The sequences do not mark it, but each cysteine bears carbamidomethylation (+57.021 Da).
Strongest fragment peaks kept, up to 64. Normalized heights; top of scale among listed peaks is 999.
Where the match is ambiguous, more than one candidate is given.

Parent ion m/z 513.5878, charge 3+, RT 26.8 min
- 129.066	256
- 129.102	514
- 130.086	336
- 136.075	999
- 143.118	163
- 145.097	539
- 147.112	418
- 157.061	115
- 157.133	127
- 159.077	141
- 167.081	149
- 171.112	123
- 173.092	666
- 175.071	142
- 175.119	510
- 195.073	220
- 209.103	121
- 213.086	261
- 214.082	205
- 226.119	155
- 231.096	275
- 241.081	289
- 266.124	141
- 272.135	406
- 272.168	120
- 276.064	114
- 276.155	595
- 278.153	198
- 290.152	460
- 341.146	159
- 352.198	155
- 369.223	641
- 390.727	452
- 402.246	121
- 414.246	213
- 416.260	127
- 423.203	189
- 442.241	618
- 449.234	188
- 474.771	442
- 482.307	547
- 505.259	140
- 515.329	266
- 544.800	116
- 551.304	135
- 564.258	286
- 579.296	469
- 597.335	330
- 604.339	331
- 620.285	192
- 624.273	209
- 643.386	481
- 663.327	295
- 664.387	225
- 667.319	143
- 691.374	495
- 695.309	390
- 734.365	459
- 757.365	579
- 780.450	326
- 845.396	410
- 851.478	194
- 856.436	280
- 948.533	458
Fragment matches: 175.119 [y1 +R] | 402.246 [y3 +NL] | 515.329 [y4 +L] | 643.386 [y5 +Q] | 780.450 [y6 +H] | 390.727 [y6(2+)] | 851.478 [y7 +A] | 948.533 [y8 +P] | 474.771 [y8(2+)] | 544.800 [y10-H2O(2+)] | 241.081 [b2-H2O] | 231.096 [a2]
Best hit: EESSGTPAHQLNLR, 99%
Chemical formula: C63H103N21O24 | Share of listed intensity explained: 20% | Protein: Fermitin family homolog 2 (Fermt2, Q8CIB5) | Measured neutral mass: 1537.742 Da

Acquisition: Sample species: Mus musculus. The proteins underwent trypsin digestion. Instrument: Q Exactive HF, HCD.